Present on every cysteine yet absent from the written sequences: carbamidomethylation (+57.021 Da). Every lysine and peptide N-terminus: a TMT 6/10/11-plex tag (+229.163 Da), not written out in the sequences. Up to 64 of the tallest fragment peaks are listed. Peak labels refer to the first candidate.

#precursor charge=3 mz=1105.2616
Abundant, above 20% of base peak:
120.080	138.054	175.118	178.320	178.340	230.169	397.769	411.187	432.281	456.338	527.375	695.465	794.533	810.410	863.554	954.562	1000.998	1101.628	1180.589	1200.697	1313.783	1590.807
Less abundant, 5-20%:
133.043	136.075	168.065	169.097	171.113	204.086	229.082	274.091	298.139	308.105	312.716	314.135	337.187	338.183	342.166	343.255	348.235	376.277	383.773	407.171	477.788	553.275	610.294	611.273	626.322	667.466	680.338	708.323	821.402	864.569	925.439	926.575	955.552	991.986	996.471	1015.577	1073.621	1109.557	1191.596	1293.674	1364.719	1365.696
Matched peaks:
* 175.12 = y1
* 338.18 = y2
* 553.28 = y4
* 610.29 = y5
* 810.41 = y7
* 925.44 = y8
* 996.47 = y9
* 1109.56 = y10
* 1180.59 = y11
* 1293.67 = y12
* 1364.72 = y13
* 1590.81 = y15
* 1001.00 = y19++
* 343.26 = b1
* 456.34 = b2
* 527.38 = b3
* 695.47 = b5
* 794.53 = b6
* 954.56 = b7
* 1101.63 = b8
* 1200.70 = b9
* 1313.78 = b10
* 991.99 = y19-H2O++
* 667.47 = a5
* 169.10 = int AP
* 171.11 = int AV
* 298.14 = int PEA
* 308.11 = int CF
* 314.14 = int PTD
* 407.17 = int VCF
* 411.19 = int PPTD
* 120.08 = imm F
* 133.04 = imm C(cam)
* 136.08 = imm Y
* 230.17 = intact tag
Best hit: LIAPAVCFVIPPTDPEALALADSLGSQYR
Conf.: secure
Calculated mass: 3312.7631 Da
Matched intensity: 71%
Cleavages seen: 21 of 28
Protein match: Periplakin (PPL, O60437)
Location: 443-471
Measured neutral mass: 3312.763 Da
Order not shown by the fragments: P4-A5, P11-D14, P15-E16, S23-L24, S26-Q27

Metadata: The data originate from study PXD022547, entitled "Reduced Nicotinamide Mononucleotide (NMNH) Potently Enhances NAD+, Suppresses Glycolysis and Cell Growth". The biological source of the sample is Homo sapiens. Experimental condition: material: cultured cells. Digestion was done with trypsin. Instrument: Orbitrap Fusion Lumos (fragmentation by HCD).